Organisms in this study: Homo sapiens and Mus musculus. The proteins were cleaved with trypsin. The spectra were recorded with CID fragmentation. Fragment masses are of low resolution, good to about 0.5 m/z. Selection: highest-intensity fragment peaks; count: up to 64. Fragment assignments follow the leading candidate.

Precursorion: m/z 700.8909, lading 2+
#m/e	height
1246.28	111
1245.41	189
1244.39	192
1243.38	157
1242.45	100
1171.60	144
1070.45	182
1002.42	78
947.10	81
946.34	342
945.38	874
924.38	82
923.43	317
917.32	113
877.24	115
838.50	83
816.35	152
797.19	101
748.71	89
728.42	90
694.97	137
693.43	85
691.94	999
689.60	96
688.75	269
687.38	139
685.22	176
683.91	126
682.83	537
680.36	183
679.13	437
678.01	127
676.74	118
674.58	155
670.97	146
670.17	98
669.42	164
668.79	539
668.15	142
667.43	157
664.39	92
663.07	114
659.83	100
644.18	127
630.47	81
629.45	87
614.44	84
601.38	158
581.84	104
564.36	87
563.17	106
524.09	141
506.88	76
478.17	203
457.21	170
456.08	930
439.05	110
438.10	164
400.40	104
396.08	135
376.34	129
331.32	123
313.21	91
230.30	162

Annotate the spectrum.
y4 456.08
y8 923.43
y9 +F 1070.45
b2 +[+229.1629]-TF 478.17
b5 +PIQ 816.35
b6 +E 945.38
y4-H2O 438.10
parent-H2O++ 691.94
y4 isotope 457.21
y8 isotope 924.38
b6 isotope 946.34

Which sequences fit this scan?
[+229.1629]-TFPIQEPPSR [98%]

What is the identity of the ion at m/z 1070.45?
The ion y9 accounts for m/z 1070.45: the last 9 residues (FPIQEPPSR), charge 1+.

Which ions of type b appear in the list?
b2, b5 and b6.